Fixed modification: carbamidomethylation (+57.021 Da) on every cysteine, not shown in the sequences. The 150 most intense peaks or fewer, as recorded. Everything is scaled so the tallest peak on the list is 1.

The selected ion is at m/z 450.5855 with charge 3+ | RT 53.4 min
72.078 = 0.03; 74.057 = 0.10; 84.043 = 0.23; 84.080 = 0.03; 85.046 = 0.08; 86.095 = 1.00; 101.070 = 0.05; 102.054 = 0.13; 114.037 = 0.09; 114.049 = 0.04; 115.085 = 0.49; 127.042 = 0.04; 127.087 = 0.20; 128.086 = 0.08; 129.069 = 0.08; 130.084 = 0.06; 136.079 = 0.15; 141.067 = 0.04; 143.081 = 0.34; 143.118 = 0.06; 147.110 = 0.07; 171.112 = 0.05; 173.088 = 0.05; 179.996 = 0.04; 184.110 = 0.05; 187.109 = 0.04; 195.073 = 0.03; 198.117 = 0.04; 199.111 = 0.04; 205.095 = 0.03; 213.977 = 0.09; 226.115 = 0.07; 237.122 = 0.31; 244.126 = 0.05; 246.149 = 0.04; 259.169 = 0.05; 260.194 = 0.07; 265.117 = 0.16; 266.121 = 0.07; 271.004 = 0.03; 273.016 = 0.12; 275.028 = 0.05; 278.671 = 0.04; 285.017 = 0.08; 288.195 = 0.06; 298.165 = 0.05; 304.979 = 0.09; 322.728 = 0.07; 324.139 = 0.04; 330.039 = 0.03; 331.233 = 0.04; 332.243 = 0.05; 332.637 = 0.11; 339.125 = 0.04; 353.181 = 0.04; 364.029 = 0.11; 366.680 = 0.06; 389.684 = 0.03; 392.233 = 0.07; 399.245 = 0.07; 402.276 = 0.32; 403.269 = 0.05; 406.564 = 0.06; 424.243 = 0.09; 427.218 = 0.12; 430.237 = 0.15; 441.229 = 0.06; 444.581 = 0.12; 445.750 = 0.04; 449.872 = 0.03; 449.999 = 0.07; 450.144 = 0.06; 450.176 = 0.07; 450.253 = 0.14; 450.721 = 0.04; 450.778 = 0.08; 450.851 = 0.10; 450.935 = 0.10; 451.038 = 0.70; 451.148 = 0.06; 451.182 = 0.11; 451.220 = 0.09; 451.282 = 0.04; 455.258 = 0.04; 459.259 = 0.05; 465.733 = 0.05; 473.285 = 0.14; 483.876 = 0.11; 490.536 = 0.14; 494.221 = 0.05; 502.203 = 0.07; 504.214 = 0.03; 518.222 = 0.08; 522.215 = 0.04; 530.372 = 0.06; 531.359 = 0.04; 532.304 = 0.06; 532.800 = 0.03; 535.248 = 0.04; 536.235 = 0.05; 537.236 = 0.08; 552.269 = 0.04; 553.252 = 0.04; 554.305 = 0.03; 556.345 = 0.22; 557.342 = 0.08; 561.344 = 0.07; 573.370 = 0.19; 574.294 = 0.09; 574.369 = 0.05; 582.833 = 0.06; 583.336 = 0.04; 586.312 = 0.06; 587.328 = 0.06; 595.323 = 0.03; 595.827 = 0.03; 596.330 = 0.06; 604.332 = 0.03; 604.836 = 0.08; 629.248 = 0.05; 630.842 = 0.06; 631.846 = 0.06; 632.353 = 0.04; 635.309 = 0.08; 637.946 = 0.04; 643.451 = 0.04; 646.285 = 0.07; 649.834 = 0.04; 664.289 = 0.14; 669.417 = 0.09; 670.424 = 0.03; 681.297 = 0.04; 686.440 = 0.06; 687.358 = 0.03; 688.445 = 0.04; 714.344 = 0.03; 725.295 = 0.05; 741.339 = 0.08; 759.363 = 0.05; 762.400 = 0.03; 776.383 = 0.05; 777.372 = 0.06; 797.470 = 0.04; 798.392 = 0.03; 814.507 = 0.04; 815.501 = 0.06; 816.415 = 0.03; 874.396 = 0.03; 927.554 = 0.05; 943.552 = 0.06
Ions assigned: y1 +K 147.110; y2 +I 260.194; y3 +A 331.233; y4 +A 402.276; y5 +K(+43.01) 573.370; y6 +I 686.440; y7 +Q 814.507; y8 +E 943.552; y10++ +TY 604.332; b2 +AA 143.081; b3 +T 244.126; b5 +YE 536.235; b6 +Q 664.289; b7 +I 777.372; y1-NH3 130.084; y5-NH3 556.345; y5-NH3++ 278.671; y6-NH3 669.417; y7-NH3 797.470; y7-NH3++ 399.245; y10-H2O++ 595.323; y11-H2O++ 630.842; b3-H2O 226.115; b5-H2O 518.222; b6-H2O 646.285; b7-H2O 759.363; b8-H2O++ 465.733; a2 115.085; parent-H2O+++ 444.581; internal-TYEQ 522.215; immonium E-H2O 84.043; immonium K-NH3 84.080; immonium L/I 86.095; immonium Q 101.070; immonium E 102.054; y5 M+1 574.369; y10-H2O++ M+1 595.827; y6-NH3 M+1 670.424
Ranked matches:
  AATYEQIK(+43.01)AAIK: 90%
PTMs: carbamylation on K8 | Elemental formula: C60H100N16O19 | Precursor mass error: -0.3 ppm | Cleavages seen: 10 of 11 | Measured neutral mass: 1348.735 Da | Order not shown by the fragments: none

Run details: Origin (species): Morus alba. Sample conditions: material: suspension culture cells; extract: total protein, phenol extraction, tryptic digest. Proteins were subjected to digestion with trypsin. Mass spectrometer 6550 iFunnel Q-TOF LC/MS, fragmentation CID.